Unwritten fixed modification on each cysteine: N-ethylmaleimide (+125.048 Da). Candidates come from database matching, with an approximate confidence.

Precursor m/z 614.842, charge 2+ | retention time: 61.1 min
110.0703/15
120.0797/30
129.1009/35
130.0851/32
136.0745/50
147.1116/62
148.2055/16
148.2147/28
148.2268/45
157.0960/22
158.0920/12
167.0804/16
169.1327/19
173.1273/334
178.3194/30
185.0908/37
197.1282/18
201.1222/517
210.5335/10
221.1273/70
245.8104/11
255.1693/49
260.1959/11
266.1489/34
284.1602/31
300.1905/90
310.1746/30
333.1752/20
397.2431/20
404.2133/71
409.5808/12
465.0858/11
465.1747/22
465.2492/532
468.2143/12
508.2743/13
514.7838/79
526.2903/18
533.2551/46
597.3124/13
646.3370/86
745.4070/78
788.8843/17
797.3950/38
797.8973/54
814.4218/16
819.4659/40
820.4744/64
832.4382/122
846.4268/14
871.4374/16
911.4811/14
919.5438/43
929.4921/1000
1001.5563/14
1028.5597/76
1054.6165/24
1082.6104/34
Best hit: SLVPSVLEAGEK
Posterior probability: 99%
Mods: none
Ions assigned:
110.0703/15 = n/a
120.0797/30 = n/a
129.1009/35 = y1-H2O
130.0851/32 = y1-NH3
136.0745/50 = n/a
147.1116/62 = y1
148.2055/16 = n/a
148.2147/28 = n/a
148.2268/45 = n/a
157.0960/22 = int(PS-CO)
158.0920/12 = n/a
167.0804/16 = int(PS-H2O)
169.1327/19 = int(VP-CO)
173.1273/334 = a2
178.3194/30 = n/a
185.0908/37 = int(PS)
197.1282/18 = int(VP)
201.1222/517 = b2
210.5335/10 = n/a
221.1273/70 = n/a
245.8104/11 = n/a
255.1693/49 = n/a
260.1959/11 = n/a
266.1489/34 = int(VPS-H2O)
284.1602/31 = int(VPS)
300.1905/90 = b3
310.1746/30 = n/a
333.1752/20 = y3
397.2431/20 = b4
404.2133/71 = y4
409.5808/12 = n/a
465.0858/11 = n/a
465.1747/22 = n/a
465.2492/532 = y9++
468.2143/12 = n/a
508.2743/13 = n/a
514.7838/79 = y10++
526.2903/18 = n/a
533.2551/46 = y5
597.3124/13 = n/a
646.3370/86 = y6
745.4070/78 = y7
788.8843/17 = n/a
797.3950/38 = n/a
797.8973/54 = n/a
814.4218/16 = y8-H2O
819.4659/40 = n/a
820.4744/64 = n/a
832.4382/122 = y8
846.4268/14 = n/a
871.4374/16 = n/a
911.4811/14 = y9-H2O
919.5438/43 = n/a
929.4921/1000 = y9
1001.5563/14 = n/a
1028.5597/76 = y10
1054.6165/24 = n/a
1082.6104/34 = n/a

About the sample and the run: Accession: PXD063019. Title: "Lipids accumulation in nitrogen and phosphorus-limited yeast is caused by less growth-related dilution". Species listed for the study: Yarrowia lipolytica and Rhodotorula toruloides. Sample details: strain: IFO0880; material: cells; method: label-free data-dependent acquisition, Orbitrap Fusion Lumos. The protein sample was treated with trypsin for digestion. How were the ions fragmented? By HCD.